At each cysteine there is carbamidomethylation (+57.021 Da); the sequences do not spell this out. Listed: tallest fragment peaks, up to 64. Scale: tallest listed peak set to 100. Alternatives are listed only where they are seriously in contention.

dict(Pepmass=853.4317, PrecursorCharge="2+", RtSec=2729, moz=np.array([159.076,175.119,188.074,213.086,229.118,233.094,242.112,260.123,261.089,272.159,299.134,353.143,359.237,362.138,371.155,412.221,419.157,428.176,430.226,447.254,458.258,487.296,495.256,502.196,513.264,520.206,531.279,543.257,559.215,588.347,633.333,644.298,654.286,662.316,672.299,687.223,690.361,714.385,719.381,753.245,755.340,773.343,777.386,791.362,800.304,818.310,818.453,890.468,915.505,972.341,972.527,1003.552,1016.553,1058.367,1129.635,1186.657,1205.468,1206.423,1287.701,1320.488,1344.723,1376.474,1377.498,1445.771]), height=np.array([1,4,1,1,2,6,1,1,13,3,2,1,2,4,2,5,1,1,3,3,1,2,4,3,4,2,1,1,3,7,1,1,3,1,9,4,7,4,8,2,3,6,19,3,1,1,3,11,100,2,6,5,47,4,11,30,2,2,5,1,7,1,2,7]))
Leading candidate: METGTGLTPVMTQALR
Confidence: 99%
Alternative assignments: none
Chemical formula: C71H124N20O24S2; Theoretical neutral mass: 1704.8539 Da; Mass error: -2.9 ppm; Intensity explained: 72%; Bonds covered: 13 of 15; Protein: Proline-rich protein 11 (PRR11, Q96HE9); Species: Homo sapiens; Measured neutral mass: 1704.849 Da
Interpreted peaks: {"915.505": "y8", "1016.553": "y9", "1186.657": "y11", "261.089": "b2", "1129.635": "y10", "672.299": "b7-18", "719.381": "y6", "1344.723": "y13", "1445.771": "y14", "588.347": "y5", "233.094": "a2", "773.343": "b8-18", "1287.701": "y12", "175.119": "y1", "362.138": "b3", "714.385": "y14-18(2+)", "818.453": "y7", "502.196": "b5-18", "559.215": "b6-18", "791.362": "b8", "272.159": "int TGL", "520.206": "b5", "359.237": "y3", "487.296": "y4", "242.112": "int TGT-18", "419.157": "b4", "260.123": "int TGT", "159.076": "int TG", "458.258": "y8(2+)"}

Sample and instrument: Sample source (organism): Homo sapiens. Fragmentation was carried out by HCD.